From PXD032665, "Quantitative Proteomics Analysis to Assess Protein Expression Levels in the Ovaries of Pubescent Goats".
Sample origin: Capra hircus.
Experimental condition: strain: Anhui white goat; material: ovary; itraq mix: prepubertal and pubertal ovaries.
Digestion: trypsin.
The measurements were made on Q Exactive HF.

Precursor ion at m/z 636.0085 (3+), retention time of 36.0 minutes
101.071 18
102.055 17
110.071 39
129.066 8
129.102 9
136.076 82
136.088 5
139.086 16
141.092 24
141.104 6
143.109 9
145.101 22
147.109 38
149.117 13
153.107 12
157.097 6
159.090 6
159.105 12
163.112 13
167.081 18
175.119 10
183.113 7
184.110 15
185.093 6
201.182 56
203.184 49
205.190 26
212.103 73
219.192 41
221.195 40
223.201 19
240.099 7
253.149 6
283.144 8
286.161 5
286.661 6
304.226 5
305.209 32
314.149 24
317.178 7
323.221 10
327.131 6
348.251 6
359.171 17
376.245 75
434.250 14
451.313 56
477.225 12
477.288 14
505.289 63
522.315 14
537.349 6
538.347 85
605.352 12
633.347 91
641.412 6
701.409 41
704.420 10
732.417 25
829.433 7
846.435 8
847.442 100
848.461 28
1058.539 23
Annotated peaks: y1 +K[iTRAQ8plex] 451.313, y2 +S 538.347, y3 +Y 701.409, b1 +[iTRAQ8plex]-A 376.245, b2 +E 505.289, b3 +Q 633.347, b4 +V 732.417, b5 +D 847.442, b7 +PN 1058.539, b5-H2O 829.433, a1 348.251, a3 605.352, a4 704.420, PN internal 212.103, PNF internal 359.171, Q immonium 101.071, E immonium 102.055, Y immonium 136.076, whole tag 305.209
Sequences that fit:
  [iTRAQ8plex]-AEQVDPNFYSK[iTRAQ8plex]	99%
PTMs: an iTRAQ 8-plex tag on the N-terminus and an iTRAQ 8-plex tag on K11
Calculated monoisotopic mass: 1905.0094 Da
Matched intensity: 54%
Backbone bonds with an ion: 9 of 10
Stretches of unproven order: P6-N7